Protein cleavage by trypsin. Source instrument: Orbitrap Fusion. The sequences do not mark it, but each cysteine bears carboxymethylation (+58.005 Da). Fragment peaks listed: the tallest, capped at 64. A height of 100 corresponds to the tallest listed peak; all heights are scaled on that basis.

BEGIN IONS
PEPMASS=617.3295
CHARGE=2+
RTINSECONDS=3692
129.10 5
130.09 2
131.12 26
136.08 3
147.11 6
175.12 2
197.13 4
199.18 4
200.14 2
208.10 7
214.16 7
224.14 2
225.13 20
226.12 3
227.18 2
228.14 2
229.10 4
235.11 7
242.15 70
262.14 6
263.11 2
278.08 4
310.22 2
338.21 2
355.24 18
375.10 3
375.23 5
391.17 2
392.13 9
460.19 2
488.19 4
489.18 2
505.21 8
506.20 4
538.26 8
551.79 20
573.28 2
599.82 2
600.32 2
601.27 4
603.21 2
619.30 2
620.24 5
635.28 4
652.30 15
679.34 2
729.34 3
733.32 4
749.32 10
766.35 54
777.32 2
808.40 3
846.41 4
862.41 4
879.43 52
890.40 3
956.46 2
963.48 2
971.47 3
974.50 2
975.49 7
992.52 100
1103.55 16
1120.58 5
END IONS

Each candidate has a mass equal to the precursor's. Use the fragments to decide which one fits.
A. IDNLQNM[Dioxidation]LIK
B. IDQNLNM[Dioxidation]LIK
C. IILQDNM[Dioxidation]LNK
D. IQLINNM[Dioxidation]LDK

Select D (IQLINNM[Dioxidation]LDK).

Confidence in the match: 0.90
Fragment annotation: 147.11 -> y1, 262.14 -> y2, 375.23 -> y3, 538.26 -> y4, 652.30 -> y5, 766.35 -> y6, 879.43 -> y7, 992.52 -> y8, 1120.58 -> y9, 242.15 -> b2, 355.24 -> b3, 129.10 -> y1-H2O, 130.09 -> y1-NH3, 635.28 -> y5-NH3, 749.32 -> y6-NH3, 862.41 -> y7-NH3, 974.50 -> y8-H2O, 975.49 -> y8-NH3, 1103.55 -> y9-NH3, 551.79 -> y9-H2O++, 224.14 -> b2-H2O, 225.13 -> b2-NH3, 338.21 -> b3-NH3, 214.16 -> a2, 199.18 -> int LI-CO, 200.14 -> int IN-CO, 227.18 -> int LI, 228.14 -> int IN, 229.10 -> int NN, 278.08 -> int NM[Dioxidation], 391.17 -> int NM[Dioxidation]L, 392.13 -> int NNM[Dioxidation], 505.21 -> int INNM[Dioxidation]